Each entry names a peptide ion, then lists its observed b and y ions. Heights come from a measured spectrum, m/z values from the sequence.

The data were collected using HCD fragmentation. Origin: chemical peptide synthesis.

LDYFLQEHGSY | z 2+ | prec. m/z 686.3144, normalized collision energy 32
BEGIN PEAKS
833.379(1000) y7
229.118(730) b2
463.194(720) y4
980.447(670) y8
720.295(470) y6
392.182(460) b3
1143.510(380) y9
592.236(360) y5
182.081(210) y1
1258.537(200) y10
END PEAKS

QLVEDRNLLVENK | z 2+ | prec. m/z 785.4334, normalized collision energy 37
BEGIN PEAKS
261.156(1000) y2
1081.600(540) b9
147.113(490) y1
390.198(360) y3
968.516(340) b8
242.150(330) b2
1180.668(300) b10
1309.711(300) b11
489.267(250) y4
1328.717(250) y11
1229.648(240) y10
484.762(180) b8++
341.218(150) b3
741.389(130) b6
855.432(130) b7
985.579(120) y8
1100.606(90) y9
1423.754(90) b12
602.351(80) y5
428.220(70) b7++
1441.801(70) y12
721.404(30) y12++
END PEAKS

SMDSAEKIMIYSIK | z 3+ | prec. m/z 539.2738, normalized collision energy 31
BEGIN PEAKS
699.371(1000) y12++
641.857(290) y11++
219.080(200) b2
754.417(200) y6
867.501(160) y7
147.113(150) y1
510.292(150) y4
623.376(120) y5
764.891(110) y13++
347.229(100) y3
598.341(80) y10++
995.596(70) y8
260.197(50) y2
334.107(50) b3
498.302(50) y8++
862.398(40) b8
562.823(30) y9++
1124.638(30) y9
621.218(20) b6
749.313(20) b7
375.160(10) b7++
993.438(10) b9
END PEAKS

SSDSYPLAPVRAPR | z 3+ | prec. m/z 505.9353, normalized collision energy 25
BEGIN PEAKS
488.806(1000) y9++
671.367(490) y12++
613.854(300) y11++
570.338(210) y10++
175.071(90) b2
290.098(50) b3
714.883(50) y13++
377.130(40) b4
383.738(20) y7++
440.280(20) y8++
540.194(20) b5
348.219(10) y6++
END PEAKS

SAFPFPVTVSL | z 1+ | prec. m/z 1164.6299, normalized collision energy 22
BEGIN PEAKS
859.492(1000) y8
946.503(860) b9
615.371(820) y6
1033.535(660) b10
746.387(410) b7
1006.561(290) y9
847.435(220) b8
END PEAKS